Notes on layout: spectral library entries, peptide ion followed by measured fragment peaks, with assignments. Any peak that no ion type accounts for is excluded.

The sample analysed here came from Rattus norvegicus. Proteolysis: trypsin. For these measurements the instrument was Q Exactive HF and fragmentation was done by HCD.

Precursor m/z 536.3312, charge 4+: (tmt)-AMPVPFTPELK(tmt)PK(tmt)
585.387  100 (y6^2)
376.276  95 (y1)
628.366  91 (b4)
432.249  80 (b2)
230.170  68 (tag ion)
473.329  51 (y2)
120.080  33 (Imm-F)
635.906  23 (y7^2)
757.957  23 (y9^2)
102.055  23 (Imm-E)
472.337  15 (y4^2)
Probability: 0.99

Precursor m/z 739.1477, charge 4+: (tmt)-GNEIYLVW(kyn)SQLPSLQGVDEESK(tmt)
806.426  100 (b5)
919.505  96 (b6)
463.309  90 (y2)
376.276  86 (y1)
836.421  70 (y5)
643.363  59 (b4)
1018.568  53 (b7)
592.351  47 (y3)
136.076  45 (Imm-Y)
992.513  32 (y7)
721.395  32 (y4)
530.279  28 (b3)
426.236  22 (internal SQLP)
230.171  19 (tag ion)
406.172  19 (internal W(kyn)SQ)
245.077  17 (internal DE)
216.098  16 (internal SQ)
290.150  15 (internal VW(kyn))
1417.733  13 (y11)
101.072  13 (Imm-Q)
185.092  13 (internal PS)
582.325  12 (internal PSLQGV)
280.165  12 (internal LPS-18)
388.161  11 (internal W(kyn)SQ-18)
703.376  10 (y4-18)
298.177  10 (internal LPS)
765.916  9 (y12^2)
1536.835  9 (b11)
818.410  9 (y5-18)
1208.643  9 (b8)
1423.733  9 (b10)
483.260  8 (internal PSLQG)
167.082  8 (internal PS-18)
157.097  8 (internal GV)
329.183  8 (internal SQL)
242.151  8 (internal QL)
Probability: 0.90

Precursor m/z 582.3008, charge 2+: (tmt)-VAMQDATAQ
230.170  100 (tag ion)
147.076  61 (y1)
774.403  38 (b5)
531.316  26 (b3)
218.113  23 (y2)
845.435  21 (b6)
659.375  19 (b4)
400.276  17 (b2)
946.481  16 (b7)
329.239  12 (b1)
101.071  10 (Imm-Q)
201.087  9 (y2-17)
928.474  8 (b7-18)
Probability: 0.99

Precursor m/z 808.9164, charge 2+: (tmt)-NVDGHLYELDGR
232.141  100 (y2)
558.309  49 (b3)
1059.523  36 (y9)
230.171  30 (tag ion)
800.402  25 (parent-17^2)
1385.689  22 (b10)
344.213  18 (b1)
752.384  18 (b5)
865.465  15 (b6)
175.119  11 (y1)
579.297  11 (b8^2)
460.250  10 (y4)
799.910  10 (parent-18^2)
443.280  9 (b2)
1174.551  8 (y10)
1157.575  7 (b8)
415.289  7 (a2)
1028.541  7 (b7)
615.330  6 (b4)
433.242  6 (b6^2)
1273.627  5 (y11)
347.167  5 (y3)
1002.488  5 (y8)
110.071  4 (Imm-H)
589.289  4 (y5)
316.216  4 (a1)
514.770  4 (b7^2)
693.340  4 (b10^2)
112.087  4 (Imm-R-17)
215.112  3 (y2-17)
158.092  3 (y1-17)
Probability: 0.99